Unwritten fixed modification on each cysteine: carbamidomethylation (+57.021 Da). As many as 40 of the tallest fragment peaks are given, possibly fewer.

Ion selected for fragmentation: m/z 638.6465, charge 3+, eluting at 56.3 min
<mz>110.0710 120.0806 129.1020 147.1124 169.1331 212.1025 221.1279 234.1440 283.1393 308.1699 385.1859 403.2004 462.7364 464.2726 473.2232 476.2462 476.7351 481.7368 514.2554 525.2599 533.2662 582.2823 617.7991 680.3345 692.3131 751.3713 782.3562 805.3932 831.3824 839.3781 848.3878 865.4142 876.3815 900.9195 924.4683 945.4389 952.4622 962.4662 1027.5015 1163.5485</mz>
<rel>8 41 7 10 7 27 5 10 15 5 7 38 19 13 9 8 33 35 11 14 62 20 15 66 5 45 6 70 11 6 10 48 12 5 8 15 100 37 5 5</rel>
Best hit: LGHRPEDFPNAFGNQSK (99%)
Modified residues: none
Formula: C84H124N26O26
Matched intensity: 89%
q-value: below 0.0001
Measured neutral mass: 1912.918 Da
Fragment annotation:
110.0710	immonium H
120.0806	immonium F
129.1020	y1-H2O
147.1124	y1
212.1025	int PN
234.1440	y2
283.1393	int PNA
308.1699	b3
403.2004	b7^2+
464.2726	b4
473.2232	y9-NH3^2+
476.2462	y4
476.7351	b8^2+
481.7368	y9^2+
525.2599	b9^2+
533.2662	y5
582.2823	b10^2+
617.7991	b11^2+
680.3345	y6
751.3713	y7
805.3932	b7
848.3878	y8-NH3
865.4142	y8
900.9195	y16^2+
924.4683	a8
945.4389	y9-NH3
952.4622	b8
962.4662	y9
1163.5485	b10

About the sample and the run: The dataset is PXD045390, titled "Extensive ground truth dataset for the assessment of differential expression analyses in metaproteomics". Enzyme used for proteolysis: trypsin. The instrument was Orbitrap Exploris 480, and the fragmentation method was HCD.